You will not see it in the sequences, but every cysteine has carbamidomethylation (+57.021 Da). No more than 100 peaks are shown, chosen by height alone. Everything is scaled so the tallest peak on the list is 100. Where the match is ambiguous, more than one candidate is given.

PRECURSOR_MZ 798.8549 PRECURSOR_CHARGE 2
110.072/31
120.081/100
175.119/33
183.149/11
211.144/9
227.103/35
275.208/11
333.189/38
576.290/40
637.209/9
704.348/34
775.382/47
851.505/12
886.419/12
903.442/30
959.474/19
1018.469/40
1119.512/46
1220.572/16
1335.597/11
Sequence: GGFDTTDQAQGWSAR, firm, 99%
Chemical formula: C67H97N21O25
Theoretical neutral mass: 1595.6964 Da
Share of listed intensity explained: 77%
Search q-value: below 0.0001
Identified fragments:
175.12 y1
333.19 y3
576.29 y5
704.35 y6
775.38 y7
903.44 y8
1018.47 y9
1119.51 y10
1220.57 y11
1335.60 y12
886.42 y8-NH3
120.08 imm F

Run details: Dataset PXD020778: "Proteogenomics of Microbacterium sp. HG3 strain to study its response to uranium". Source organism: Microbacterium sp. Experimental condition: strain: HG3. The peptides result from digestion with trypsin. Instrument for these spectra: Q Exactive HF.